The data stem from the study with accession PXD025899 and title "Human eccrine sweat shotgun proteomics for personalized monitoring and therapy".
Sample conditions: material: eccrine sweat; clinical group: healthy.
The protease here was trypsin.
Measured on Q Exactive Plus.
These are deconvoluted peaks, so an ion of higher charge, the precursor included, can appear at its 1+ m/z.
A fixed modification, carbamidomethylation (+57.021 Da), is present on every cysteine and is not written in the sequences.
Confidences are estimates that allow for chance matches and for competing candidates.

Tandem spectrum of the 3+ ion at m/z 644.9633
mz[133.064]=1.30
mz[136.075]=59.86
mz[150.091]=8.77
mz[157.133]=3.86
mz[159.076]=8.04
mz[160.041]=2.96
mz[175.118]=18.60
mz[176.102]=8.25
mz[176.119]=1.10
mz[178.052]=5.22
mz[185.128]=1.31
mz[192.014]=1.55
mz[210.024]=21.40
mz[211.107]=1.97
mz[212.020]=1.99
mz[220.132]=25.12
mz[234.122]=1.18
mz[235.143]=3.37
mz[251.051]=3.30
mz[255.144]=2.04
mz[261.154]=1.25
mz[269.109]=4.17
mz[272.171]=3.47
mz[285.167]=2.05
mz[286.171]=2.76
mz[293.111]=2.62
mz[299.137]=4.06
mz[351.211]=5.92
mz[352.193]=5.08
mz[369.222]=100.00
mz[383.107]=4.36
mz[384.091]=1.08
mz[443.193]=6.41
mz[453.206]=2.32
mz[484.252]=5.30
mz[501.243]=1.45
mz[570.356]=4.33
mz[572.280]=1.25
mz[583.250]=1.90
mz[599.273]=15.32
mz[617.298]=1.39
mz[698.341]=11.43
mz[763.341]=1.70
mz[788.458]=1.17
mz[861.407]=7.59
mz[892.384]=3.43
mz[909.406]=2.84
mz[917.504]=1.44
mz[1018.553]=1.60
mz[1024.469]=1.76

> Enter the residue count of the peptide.
16 residues.

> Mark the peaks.
369.222 -> y3; 136.075 -> immonium Y; 175.118 -> y1; 599.273 -> y5; 698.341 -> y6; 861.407 -> y7; 351.211 -> y3-H2O; 484.252 -> y4; 352.193 -> y3-NH3; 157.133 -> a2; 272.171 -> y2; 892.384 -> b8-NH3; 909.406 -> b8; 293.111 -> int(YE); 453.206 -> b5-NH3; 255.144 -> y2-NH3; 1024.469 -> y8; 763.341 -> b7-NH3; 617.298 -> b6; 185.128 -> b2

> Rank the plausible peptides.
ALGNNFYEYYVDDPPR
Estimated confidence: 0.99
Other possibilities: n/a